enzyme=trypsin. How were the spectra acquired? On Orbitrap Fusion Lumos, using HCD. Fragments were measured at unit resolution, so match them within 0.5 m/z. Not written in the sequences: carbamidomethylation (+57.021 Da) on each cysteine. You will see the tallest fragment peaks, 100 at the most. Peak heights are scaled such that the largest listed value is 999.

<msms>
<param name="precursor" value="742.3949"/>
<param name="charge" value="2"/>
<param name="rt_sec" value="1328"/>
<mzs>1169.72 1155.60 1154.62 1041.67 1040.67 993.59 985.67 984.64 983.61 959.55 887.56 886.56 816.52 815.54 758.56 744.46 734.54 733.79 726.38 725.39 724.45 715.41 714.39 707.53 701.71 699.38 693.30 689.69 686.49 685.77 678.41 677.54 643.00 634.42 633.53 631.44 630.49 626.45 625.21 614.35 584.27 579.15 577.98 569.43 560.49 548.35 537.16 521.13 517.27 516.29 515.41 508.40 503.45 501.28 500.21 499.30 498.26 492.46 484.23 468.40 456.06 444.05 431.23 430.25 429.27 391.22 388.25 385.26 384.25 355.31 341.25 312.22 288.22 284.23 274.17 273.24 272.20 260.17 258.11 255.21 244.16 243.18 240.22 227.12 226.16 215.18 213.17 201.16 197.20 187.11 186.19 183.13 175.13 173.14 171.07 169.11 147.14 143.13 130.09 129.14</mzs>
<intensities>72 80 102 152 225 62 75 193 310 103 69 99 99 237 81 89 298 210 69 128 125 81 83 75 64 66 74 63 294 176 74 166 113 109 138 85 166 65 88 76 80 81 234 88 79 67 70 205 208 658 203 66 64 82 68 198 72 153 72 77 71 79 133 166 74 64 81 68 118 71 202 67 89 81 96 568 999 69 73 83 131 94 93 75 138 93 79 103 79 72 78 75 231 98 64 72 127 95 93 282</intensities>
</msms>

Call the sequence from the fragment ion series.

The precursor's neutral mass is 1482.775 Da, given m/z 742.3949 and charge 2+.

y series, read from the C-terminus, starting from water plus a proton (19.018):
y1 175.13: +156.11 = R
y2 288.22: +113.09 = L/I
y4 515.41: +227.19 = possibly A + R, or K/Q + V, or L/I + N (order not shown)
y5 630.49: +115.08 = D
y6 758.56: +128.07 = K/Q
y7 815.54: +56.98 = G
y8 886.56: +71.02 = A
y9 983.61: +97.05 = P
y10 1040.67: +57.06 = G
y11 1154.62: +113.95 = N
From the final y ion to the full peptide (MH+): 329.16 = a stretch of undetermined residues

b series from the N-terminal end, starting value H+ (1.007):
b2 201.16: +200.15 = possibly A + E, or L/I + S, or T + V (order not shown)
b ion 501.28: +300.12 = possibly H + Y, or N + W (order not shown)
b ion 726.38: +225.10 = possibly K/Q + P (order not shown)

Given the precursor mass, the b ion at 201.16 and the y ion at 1154.62 break bonds that are 129.01 apart: E

From these steps alone: [gap 200.15]ENGPAG(K/Q)D[gap 227.19]LR. L stands for leucine or isoleucine, which have the same mass.

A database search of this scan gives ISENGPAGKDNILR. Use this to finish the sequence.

200.15 Da is IS, whose residues add up to 200.116.
227.19 Da is NI, whose residues add up to 227.127.
The peptide's calculated mass is 1482.779 Da.

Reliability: 99%
Interpreted peaks: 983.61 = y9, 815.54 = y7, 577.98 = y11(2+), 175.13 = y1, 1040.67 = y10, 515.41 = y4, 984.64 = y9 13C, 630.49 = y5, 492.46 = y9(2+), 1041.67 = y10 13C, 201.16 = b2, 1154.62 = y11, 816.52 = y7 13C, 886.56 = y8, 173.14 = a2, 288.22 = y2, 631.44 = y5 13C, 501.28 = b5, 758.56 = y6, 1155.60 = y11 13C, 183.13 = b2-H2O, 484.23 = b5-NH3, 726.38 = b8, 887.56 = y8 13C, 312.22 = b3-H2O